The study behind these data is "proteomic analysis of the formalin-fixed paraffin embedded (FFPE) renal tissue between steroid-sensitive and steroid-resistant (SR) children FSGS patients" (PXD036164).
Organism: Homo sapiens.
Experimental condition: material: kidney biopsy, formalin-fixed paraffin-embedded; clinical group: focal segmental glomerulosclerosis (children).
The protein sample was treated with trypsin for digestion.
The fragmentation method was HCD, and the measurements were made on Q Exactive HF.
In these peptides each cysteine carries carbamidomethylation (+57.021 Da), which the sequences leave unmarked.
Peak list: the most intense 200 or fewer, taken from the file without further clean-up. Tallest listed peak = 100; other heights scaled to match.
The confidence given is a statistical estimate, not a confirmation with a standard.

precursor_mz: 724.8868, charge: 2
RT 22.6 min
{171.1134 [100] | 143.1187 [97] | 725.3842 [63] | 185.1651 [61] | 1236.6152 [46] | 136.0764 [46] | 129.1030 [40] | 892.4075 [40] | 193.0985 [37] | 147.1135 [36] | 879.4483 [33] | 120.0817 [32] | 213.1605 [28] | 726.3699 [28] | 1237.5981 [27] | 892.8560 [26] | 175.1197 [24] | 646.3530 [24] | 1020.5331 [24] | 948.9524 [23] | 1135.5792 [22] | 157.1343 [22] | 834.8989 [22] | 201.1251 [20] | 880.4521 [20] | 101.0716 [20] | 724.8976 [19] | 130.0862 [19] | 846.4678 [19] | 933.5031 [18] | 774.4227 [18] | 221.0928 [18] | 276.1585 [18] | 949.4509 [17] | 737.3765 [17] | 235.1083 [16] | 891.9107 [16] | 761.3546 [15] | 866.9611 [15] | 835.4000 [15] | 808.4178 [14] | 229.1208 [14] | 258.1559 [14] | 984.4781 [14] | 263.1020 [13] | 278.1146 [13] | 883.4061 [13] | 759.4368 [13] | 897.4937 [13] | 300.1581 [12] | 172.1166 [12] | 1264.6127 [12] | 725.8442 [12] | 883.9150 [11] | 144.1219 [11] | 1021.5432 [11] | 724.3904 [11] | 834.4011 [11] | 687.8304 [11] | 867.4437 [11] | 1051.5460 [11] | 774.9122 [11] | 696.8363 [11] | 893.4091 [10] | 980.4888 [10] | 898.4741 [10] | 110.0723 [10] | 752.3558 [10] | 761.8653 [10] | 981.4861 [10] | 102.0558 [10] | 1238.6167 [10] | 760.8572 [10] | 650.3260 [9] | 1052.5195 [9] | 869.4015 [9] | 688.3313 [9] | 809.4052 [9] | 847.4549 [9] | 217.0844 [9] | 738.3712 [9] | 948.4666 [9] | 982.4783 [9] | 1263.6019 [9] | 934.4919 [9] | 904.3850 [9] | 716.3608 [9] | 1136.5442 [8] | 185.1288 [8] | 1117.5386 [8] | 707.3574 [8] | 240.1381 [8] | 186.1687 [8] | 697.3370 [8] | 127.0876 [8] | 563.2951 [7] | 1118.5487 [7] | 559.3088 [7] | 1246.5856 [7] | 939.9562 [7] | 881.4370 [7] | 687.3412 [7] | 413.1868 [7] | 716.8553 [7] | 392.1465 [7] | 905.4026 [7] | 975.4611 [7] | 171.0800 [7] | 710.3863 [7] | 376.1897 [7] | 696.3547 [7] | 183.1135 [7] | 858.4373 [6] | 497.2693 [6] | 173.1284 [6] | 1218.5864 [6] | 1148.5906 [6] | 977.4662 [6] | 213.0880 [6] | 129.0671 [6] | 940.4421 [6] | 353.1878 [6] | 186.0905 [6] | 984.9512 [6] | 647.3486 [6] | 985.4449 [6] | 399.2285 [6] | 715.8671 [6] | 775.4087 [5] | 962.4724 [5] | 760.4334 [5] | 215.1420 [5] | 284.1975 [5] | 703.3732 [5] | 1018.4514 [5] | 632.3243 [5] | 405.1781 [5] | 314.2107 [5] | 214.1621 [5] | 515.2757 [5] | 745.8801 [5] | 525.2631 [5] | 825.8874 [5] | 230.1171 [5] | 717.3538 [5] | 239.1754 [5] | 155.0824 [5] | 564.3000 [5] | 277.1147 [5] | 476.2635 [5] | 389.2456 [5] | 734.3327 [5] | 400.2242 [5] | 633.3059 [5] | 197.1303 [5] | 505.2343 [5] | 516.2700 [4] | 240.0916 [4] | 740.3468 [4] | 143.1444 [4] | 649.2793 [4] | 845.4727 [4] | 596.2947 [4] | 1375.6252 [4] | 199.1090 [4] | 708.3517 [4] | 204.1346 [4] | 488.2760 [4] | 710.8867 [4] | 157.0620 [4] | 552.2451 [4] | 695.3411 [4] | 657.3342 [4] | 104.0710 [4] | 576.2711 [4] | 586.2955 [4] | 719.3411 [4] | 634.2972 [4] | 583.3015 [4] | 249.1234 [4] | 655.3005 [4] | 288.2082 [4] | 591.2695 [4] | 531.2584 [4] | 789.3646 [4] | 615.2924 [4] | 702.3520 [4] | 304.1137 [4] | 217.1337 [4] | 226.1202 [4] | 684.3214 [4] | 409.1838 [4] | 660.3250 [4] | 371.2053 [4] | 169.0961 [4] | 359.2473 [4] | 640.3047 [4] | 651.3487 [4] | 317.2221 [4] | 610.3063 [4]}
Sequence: IVTDSSSLSAEAIR
Certainty: firm
Elemental formula: C60H105N17O24
Backbone bonds with an ion: 8 of 13
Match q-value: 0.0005
Protein match: Spectrin beta chain, non-erythrocytic 1 (SPTBN1, Q01082)
Measured neutral mass: 1447.759 Da
Peptide ends: one end was not made by the enzyme
Residues the ladder does not order: I1-V2, S9-I13
Assignments:
175.1197  y1
646.3530  y6
759.4368  y7
846.4678  y8
933.5031  y9
1020.5331  y10
1236.6152  y12
213.1605  b2
314.2107  b3
516.2700  b5
1117.5386  y11-H2O
1218.5864  y12-H2O
185.1651  a2
488.2760  a5
102.0558  immonium E
186.1687  a2 isotope
214.1621  b2 isotope
760.4334  y7 isotope
1021.5432  y10 isotope
1118.5487  y11-H2O isotope